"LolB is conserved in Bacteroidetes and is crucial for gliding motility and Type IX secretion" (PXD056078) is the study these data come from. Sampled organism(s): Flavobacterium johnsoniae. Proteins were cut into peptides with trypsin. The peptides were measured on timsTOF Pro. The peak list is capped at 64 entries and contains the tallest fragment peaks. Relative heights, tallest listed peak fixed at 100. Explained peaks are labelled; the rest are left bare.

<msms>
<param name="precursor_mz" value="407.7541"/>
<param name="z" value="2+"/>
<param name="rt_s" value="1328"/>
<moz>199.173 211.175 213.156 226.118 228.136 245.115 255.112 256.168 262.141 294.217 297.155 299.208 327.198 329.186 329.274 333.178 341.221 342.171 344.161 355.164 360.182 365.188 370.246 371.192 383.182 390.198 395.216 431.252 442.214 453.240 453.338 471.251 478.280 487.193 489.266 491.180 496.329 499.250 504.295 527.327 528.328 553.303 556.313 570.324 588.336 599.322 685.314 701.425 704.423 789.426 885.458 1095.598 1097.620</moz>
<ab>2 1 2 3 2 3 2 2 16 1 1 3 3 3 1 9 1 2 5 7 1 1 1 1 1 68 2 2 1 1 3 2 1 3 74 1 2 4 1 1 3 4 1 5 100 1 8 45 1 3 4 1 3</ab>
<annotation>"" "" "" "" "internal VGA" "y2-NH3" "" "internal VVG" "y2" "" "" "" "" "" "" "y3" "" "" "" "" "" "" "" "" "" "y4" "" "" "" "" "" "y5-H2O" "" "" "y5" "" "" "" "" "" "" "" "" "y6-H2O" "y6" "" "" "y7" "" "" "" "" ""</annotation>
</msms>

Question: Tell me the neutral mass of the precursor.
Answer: The m/z less the proton mass (1.00728), all multiplied by 2, is 813.494 Da.

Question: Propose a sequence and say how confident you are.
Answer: IIVVGADK
Conf.: 99%

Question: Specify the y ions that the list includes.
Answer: y2, y3, y4, y5, y6 and y7.

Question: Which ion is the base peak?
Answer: The peak at m/z 588.336 is the ion y6, which here means the last 6 residues (VVGADK), charge 1+.

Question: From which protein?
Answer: Beta-ketoacyl-[acyl-carrier-protein] synthase III (fabH, A0A1M5MY96), residues 133 to 140.

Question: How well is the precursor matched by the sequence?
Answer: theoretical_mz=407.7553; error=-2.9 ppm.